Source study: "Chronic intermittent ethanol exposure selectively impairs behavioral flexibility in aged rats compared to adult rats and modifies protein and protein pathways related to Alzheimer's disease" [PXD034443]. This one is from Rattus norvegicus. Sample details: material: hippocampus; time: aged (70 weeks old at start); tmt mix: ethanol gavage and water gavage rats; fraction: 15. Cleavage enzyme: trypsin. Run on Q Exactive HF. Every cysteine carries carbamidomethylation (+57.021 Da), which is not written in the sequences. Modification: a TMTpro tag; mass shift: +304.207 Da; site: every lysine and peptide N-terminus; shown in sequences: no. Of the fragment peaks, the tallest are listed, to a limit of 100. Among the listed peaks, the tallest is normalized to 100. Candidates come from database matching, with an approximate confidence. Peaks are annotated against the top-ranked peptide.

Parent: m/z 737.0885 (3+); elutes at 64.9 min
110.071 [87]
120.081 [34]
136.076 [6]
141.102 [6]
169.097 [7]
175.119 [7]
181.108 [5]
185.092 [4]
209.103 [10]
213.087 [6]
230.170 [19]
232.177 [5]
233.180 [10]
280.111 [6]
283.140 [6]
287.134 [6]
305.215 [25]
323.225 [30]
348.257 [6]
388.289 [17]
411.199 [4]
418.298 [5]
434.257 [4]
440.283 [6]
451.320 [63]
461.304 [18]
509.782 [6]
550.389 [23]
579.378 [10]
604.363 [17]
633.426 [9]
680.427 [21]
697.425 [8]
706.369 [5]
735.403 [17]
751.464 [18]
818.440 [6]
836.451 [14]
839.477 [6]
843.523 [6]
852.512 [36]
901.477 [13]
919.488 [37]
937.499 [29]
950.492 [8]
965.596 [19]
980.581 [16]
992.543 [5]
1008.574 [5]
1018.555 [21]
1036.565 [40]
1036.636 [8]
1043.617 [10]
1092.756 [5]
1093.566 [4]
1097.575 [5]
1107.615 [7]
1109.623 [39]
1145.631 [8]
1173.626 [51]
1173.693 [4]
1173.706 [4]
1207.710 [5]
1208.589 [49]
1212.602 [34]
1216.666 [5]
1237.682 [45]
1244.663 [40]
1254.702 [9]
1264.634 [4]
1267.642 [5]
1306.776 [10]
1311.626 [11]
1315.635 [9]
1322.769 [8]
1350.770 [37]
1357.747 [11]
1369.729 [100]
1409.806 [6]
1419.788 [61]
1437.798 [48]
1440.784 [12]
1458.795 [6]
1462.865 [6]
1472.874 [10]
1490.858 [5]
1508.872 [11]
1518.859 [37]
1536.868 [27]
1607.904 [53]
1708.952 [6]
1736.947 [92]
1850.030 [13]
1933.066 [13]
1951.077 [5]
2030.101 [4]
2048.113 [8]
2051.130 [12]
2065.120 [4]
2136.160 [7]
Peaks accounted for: y1 451.32, y2 579.38, y3 680.43, y4 751.46, y5 852.51, y6 965.60, y7 1036.64, y8 1173.69, b1 434.26, b3 604.36, b4 735.40, b5 836.45, b6 937.50, b7 1036.57, b8 1173.63, b9 1244.66, b10 1357.75, b11 1458.80, b5-18 818.44, b6-18 919.49, b7-18 1018.56, b11-18 1440.78, a7 1008.57, a8 1145.63, a9 1216.67, immonium H 110.07, intact tag 305.22
Assignment: EGLMTTVHAITATQK - high
Error: +0.2 ppm
Share of listed intensity explained: 35%
Bond coverage: 13 of 14
Precursor neutral mass: 2208.244 Da
Cleavage: one end was not made by the enzyme
Stretches of unproven order: G2-L3